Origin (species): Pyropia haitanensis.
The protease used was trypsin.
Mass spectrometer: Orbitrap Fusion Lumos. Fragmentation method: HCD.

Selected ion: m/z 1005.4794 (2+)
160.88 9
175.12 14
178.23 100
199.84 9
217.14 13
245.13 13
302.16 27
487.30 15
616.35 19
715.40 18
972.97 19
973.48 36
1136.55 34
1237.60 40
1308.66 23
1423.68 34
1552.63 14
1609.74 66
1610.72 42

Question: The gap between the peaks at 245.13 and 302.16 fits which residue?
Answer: gap=57.03; residue=glycine (G); residue mass=57.02

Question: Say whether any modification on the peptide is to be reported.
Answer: No.

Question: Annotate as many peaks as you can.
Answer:
  175.12 y1
  487.30 y5
  616.35 y6
  715.40 y7
  973.48 y9
  1136.55 y10
  1237.60 y11
  1308.66 y12
  1423.68 y13
  1609.74 y15
  245.13 b2
  302.16 b3
  217.14 a2

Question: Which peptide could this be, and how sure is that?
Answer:
* MLGVGEDATYEEVEAAVAR (99%)

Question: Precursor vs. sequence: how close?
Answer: Since the calculated m/z is 1005.4779, the error works out to +1.5 ppm.

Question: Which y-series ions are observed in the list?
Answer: y1, y5, y6, y7, y9, y10, y11, y12, y13 and y15.

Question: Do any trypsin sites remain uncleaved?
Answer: No site was missed.